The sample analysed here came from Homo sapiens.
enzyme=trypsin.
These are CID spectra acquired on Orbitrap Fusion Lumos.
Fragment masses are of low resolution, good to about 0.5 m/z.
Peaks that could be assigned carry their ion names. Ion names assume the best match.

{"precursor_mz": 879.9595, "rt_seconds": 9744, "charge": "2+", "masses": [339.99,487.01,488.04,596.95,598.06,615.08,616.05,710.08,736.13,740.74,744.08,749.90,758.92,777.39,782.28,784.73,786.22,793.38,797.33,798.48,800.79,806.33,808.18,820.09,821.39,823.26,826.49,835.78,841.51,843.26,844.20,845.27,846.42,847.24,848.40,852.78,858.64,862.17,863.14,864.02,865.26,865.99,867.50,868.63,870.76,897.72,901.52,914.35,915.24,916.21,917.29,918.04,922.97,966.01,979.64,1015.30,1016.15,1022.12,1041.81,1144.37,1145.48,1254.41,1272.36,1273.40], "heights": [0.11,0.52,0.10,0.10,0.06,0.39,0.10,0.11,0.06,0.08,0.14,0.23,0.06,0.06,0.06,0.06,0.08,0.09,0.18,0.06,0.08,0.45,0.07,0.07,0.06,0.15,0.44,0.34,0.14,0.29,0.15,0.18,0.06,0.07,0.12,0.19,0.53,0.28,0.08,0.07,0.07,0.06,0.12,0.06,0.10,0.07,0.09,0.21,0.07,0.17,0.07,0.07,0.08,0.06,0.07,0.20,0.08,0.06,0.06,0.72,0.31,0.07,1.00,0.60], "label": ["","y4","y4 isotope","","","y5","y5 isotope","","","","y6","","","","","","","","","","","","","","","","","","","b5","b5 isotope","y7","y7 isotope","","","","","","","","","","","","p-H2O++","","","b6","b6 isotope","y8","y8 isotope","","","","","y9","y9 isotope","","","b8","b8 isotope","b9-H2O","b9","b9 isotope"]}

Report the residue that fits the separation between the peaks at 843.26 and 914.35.
For a gap of 71.09, the match is alanine (A), with residue mass 71.04.

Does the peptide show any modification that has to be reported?
Reportable modification: yes; a TMT 6/10/11-plex tag on the N-terminus.

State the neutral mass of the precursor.
With 1.00728 as the proton mass, (m/z − 1.00728) × 2 = 1757.904 Da.

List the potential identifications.
[TMT6plex]-WQLSVATEQPELE (prob. 98%)

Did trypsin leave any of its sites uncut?
No.